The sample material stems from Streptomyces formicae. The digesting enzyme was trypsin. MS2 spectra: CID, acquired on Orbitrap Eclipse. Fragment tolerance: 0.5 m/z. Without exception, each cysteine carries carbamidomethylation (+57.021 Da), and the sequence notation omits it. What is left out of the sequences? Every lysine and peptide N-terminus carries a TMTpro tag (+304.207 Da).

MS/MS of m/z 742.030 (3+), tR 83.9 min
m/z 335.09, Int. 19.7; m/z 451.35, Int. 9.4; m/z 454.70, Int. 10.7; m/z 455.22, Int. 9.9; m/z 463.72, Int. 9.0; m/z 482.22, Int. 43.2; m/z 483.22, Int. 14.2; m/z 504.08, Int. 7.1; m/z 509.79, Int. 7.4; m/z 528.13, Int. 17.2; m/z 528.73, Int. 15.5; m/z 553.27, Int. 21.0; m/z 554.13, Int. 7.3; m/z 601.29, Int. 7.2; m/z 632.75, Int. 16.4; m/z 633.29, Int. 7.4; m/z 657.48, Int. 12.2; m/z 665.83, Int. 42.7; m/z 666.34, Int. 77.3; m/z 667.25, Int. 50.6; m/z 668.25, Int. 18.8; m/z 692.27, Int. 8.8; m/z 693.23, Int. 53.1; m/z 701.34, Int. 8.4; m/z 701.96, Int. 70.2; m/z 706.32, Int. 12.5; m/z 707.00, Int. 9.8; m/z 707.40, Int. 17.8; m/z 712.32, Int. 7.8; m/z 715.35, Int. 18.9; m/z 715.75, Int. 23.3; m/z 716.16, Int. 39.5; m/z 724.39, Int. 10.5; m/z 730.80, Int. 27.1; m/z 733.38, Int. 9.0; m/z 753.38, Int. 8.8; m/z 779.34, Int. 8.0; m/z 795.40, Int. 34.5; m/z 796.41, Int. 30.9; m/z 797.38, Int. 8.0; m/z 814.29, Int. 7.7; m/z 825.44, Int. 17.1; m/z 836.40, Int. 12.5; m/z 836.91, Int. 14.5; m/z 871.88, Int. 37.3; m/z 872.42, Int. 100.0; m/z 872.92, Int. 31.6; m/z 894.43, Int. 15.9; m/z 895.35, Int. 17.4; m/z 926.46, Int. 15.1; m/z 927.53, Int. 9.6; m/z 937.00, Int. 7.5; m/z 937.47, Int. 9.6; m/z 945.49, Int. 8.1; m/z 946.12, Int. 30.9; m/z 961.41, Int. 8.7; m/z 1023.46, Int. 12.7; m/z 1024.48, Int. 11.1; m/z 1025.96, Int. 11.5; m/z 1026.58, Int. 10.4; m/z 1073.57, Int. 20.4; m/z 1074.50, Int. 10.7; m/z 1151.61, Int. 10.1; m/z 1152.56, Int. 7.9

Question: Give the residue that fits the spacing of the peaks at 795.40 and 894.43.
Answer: The separation is 99.03, consistent with valine (V) at residue mass 99.07.

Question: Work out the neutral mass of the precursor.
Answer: Multiplying (m/z − 1.00728) by 3 gives a neutral mass of 2223.068 Da.

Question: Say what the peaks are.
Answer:
b13^2	872.42
y5	667.25
y3	482.22
b9^2	665.83
y6	795.40
y4	553.27
b7	1073.57
y2	335.09
b10^2	715.35
y5 13C	668.25
b5	825.44
y7	894.43
b6	926.46
b12^2	836.91
y3 13C	483.22
y8	1023.46
b10-H2O^2	706.32
b15^2	1025.96
b7 13C	1074.50
y9	1151.61
b6 13C	927.53
b14^2	945.49
b11^2	779.34
y9 13C	1152.56
y4 13C	554.13
b8^2	601.29

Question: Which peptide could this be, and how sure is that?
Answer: SFTGQTFQEVQNAFCR
How sure: confident